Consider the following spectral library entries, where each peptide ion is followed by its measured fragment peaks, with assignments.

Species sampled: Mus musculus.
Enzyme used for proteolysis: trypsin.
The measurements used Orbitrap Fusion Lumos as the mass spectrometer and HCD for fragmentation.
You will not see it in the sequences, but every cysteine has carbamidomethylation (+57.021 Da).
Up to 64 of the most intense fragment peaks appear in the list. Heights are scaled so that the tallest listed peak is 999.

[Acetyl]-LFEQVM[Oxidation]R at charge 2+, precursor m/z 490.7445
MZ=120.0801, y=100, assignment=Imm-F
MZ=128.1062, y=777, assignment=a1
MZ=129.1015, y=59
MZ=130.0644, y=26
MZ=136.0750, y=18
MZ=144.0800, y=19
MZ=158.0915, y=19, assignment=y1-NH3
MZ=159.0908, y=37
MZ=162.0904, y=58
MZ=175.0857, y=18
MZ=175.1180, y=137, assignment=y1
MZ=188.1426, y=15
MZ=199.1066, y=15
MZ=200.1384, y=16
MZ=227.1016, y=25
MZ=229.1689, y=200
MZ=240.0968, y=23, assignment=int. EQ-H2O
MZ=241.1285, y=17
MZ=249.1223, y=52, assignment=int. FE-CO
MZ=250.6439, y=33
MZ=257.1636, y=172
MZ=258.1071, y=19, assignment=int. EQ
MZ=258.1549, y=38, assignment=y2-CH4SO
MZ=274.1861, y=69
MZ=275.1742, y=466, assignment=a2
MZ=277.1171, y=39, assignment=int. FE
MZ=285.1586, y=71, assignment=b2-H2O
MZ=303.1692, y=95, assignment=b2
MZ=322.1528, y=61, assignment=y2
MZ=339.1646, y=16
MZ=340.1965, y=15
MZ=357.2229, y=86, assignment=y3-CH4SO
MZ=384.1865, y=21
MZ=401.2127, y=126
MZ=403.2285, y=16
MZ=405.1754, y=30, assignment=int. FEQ
MZ=421.2211, y=106, assignment=y3
MZ=432.2110, y=32, assignment=b3
MZ=467.2708, y=25
MZ=468.2549, y=40
MZ=471.2540, y=15
MZ=485.2810, y=310, assignment=y4-CH4SO
MZ=500.2806, y=168
MZ=532.2531, y=32, assignment=y4-NH3
MZ=549.2792, y=241, assignment=y4
MZ=569.2704, y=21
MZ=579.2857, y=17
MZ=587.2996, y=35
MZ=596.3125, y=92
MZ=597.3036, y=42
MZ=613.3644, y=51
MZ=614.3229, y=999, assignment=y5-CH4SO
MZ=660.3107, y=50, assignment=y5-H2O
MZ=661.2994, y=26, assignment=y5-NH3
MZ=678.3206, y=582, assignment=y5
MZ=682.3526, y=30
MZ=734.3646, y=15
MZ=742.4045, y=19
MZ=744.3663, y=32
MZ=761.3900, y=610, assignment=y6-CH4SO
MZ=771.3746, y=19
MZ=803.3998, y=32
MZ=808.3682, y=15, assignment=y6-NH3
MZ=825.3881, y=252, assignment=y6
Chance of being right: 0.85

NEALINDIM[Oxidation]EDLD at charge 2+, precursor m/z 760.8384
MZ=136.2418, y=91
MZ=141.2403, y=98
MZ=153.3249, y=103
MZ=181.6111, y=187
MZ=216.0964, y=140, assignment=a2
MZ=227.0638, y=154, assignment=b2-NH3
MZ=244.0916, y=676, assignment=b2
MZ=247.1277, y=164, assignment=y2
MZ=277.0832, y=217, assignment=int. M[Oxidation]E
MZ=310.7849, y=136
MZ=315.1283, y=999, assignment=b3
MZ=392.1095, y=400, assignment=int. M[Oxidation]ED
MZ=428.2118, y=644, assignment=b4
MZ=456.2423, y=147, assignment=int. LIND
MZ=465.5693, y=148
MZ=474.2407, y=128
MZ=488.1615, y=174
MZ=490.1939, y=208, assignment=int. NDIM[Oxidation]
MZ=505.1935, y=217, assignment=int. DIM[Oxidation]E
MZ=541.2941, y=181, assignment=b5
MZ=734.2592, y=174
MZ=770.3608, y=309, assignment=b7
MZ=847.3466, y=152
MZ=866.4293, y=167, assignment=b8-NH3
MZ=1373.4517, y=137
Chance of being right: 0.99